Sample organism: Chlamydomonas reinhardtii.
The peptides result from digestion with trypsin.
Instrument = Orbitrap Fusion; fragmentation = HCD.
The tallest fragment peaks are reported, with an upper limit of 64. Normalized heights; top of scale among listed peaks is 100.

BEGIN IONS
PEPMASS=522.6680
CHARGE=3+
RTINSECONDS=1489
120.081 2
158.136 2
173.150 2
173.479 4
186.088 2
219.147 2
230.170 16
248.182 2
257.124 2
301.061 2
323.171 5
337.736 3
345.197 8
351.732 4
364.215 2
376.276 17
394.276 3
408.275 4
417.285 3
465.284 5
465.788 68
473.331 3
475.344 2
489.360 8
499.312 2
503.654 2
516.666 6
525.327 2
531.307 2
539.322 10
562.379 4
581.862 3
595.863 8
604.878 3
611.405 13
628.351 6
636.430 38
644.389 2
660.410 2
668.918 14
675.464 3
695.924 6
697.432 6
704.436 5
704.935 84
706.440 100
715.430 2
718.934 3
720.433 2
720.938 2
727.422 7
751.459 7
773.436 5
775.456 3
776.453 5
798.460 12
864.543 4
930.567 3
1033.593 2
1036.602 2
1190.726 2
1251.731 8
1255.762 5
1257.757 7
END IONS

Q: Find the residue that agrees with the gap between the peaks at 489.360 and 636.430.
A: The gap amounts to 147.070; the matching residue is phenylalanine (F) at residue mass 147.068.

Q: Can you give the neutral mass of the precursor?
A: 1564.982 Da, i.e. (m/z − 1.00728) × 3.

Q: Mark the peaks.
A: 120.08 -> immonium F; 230.17 -> tag ion; 345.20 -> b(1); 351.73 -> b(2)++; 376.28 -> y(1); 408.28 -> b(3)++; 465.79 -> b(4)++; 489.36 -> y(2); 516.67 -> precursor-H2O+++; 539.32 -> b(5)++; 595.86 -> b(6)++; 611.41 -> y(6)++; 636.43 -> y(3); 751.46 -> y(4); 864.54 -> y(5); 930.57 -> b(4); 1190.73 -> b(6)

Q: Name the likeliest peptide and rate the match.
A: [+229.1629]-DK[+229.1629]LDFIK[+229.1629] [confident, 99%]